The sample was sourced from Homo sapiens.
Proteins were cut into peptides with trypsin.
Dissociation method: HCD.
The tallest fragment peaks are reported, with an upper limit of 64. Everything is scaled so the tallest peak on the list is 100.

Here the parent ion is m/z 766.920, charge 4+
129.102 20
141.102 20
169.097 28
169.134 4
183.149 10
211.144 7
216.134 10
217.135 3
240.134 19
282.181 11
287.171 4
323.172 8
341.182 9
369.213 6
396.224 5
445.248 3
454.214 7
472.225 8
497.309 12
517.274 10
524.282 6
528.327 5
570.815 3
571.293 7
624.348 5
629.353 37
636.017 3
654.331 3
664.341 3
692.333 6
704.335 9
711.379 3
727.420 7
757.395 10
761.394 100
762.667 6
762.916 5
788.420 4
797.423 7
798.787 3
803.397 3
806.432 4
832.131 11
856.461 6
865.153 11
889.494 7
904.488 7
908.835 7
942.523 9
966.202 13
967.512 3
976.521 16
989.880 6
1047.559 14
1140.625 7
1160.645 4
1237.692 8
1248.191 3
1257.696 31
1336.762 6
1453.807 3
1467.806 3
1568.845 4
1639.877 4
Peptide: PAATMVTNVVRPVSSTPVPIASKPFPTSGR
Confidence in the match: 0.99
Modified residues: none | Bond coverage: 18 of 29 | Stretches of unproven order: T7-R11, S14-T16, P17-V18, P26-R30
Ion assignments: 141.102 a2 | 169.097 b2 | 183.149 int(PI-CO) | 211.144 int(PI) | 216.134 int(SK) | 240.134 b3 | 282.181 int(PIA) | 287.171 int(ASK) | 323.172 b4-H2O | 341.182 b4 | 369.213 int(PIAS) | 445.248 y8^2+ | 454.214 b5-H2O | 472.225 b5 | 497.309 int(PIASK) | 517.274 y5 | 524.282 y10^2+ | 570.815 b11^2+ | 571.293 b6 | 629.353 y12^2+ | 654.331 b7-H2O | 664.341 y6 | 727.420 y14^2+ | 761.394 y7 | 762.667 precursor-NH3^4+ | 762.916 precursor-NH3^4+ 13C | 797.423 b16-H2O^2+ | 806.432 b16^2+ | 832.131 y24^3+ | 856.461 y17-NH3^2+ | 865.153 y25^3+ | 889.494 y8 | 904.488 b18^2+ | 908.835 y26^3+ | 942.523 y27^3+ | 966.202 y28^3+ | 976.521 y9 | 989.880 y29^3+ | 1047.559 y10 | 1140.625 b11 | 1160.645 y11 | 1237.692 b12 | 1257.696 y12 | 1336.762 b13 | 1453.807 y14